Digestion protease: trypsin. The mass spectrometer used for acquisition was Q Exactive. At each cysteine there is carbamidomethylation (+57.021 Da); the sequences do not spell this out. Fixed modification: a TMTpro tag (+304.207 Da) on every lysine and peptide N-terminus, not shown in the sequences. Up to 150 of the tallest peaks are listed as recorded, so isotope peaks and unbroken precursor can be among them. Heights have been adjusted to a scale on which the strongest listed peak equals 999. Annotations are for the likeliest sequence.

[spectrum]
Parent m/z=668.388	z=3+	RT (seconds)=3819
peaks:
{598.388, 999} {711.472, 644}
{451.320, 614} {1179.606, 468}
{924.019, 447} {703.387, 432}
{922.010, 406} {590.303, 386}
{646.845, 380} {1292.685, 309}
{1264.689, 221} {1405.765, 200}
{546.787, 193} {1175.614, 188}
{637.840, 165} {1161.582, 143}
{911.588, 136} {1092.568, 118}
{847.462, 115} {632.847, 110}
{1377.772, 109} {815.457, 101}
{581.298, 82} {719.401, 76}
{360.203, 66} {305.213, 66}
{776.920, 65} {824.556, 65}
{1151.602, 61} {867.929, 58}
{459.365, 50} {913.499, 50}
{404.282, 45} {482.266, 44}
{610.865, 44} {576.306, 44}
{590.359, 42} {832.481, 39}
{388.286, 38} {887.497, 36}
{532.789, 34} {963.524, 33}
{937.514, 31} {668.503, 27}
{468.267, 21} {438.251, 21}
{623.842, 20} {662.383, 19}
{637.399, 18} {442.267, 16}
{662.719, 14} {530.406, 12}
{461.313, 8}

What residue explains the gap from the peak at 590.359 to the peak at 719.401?
They sit 129.042 apart, and that matches glutamate (E) (residue mass 129.043).

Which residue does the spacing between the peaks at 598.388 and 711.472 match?
The gap comes to 113.084. The residue that fits is leucine or isoleucine (L/I), residue mass 113.084.

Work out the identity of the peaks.
451.320 is y1 +K, 598.388 is y2 +F, 711.472 is y3 +L, 824.556 is y4 +I, 911.588 is y5 +S, 461.313 is b1 +R, 590.359 is b2 +E, 719.401 is b3 +E, 360.203 is b3++, 832.481 is b4 +I, 963.524 is b5 +M, 482.266 is b5++, 1092.568 is b6 +E, 546.787 is b6++, 1179.606 is b7 +S, 590.303 is b7++, 1292.685 is b8 +I, 646.845 is b8++, 1405.765 is b9 +L, 703.387 is b9++, 776.920 is b10++ +F, 815.457 is b4-NH3, 1161.582 is b7-H2O, 581.298 is b7-H2O++, 637.840 is b8-H2O++, 1151.602 is a7, 1264.689 is a8, 1377.772 is a9, 662.383 is precursor-H2O+++, 305.213 is tag ion, 662.719 is precursor-H2O+++ isotope

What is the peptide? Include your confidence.
REEIMESILFK
Match probability: 0.99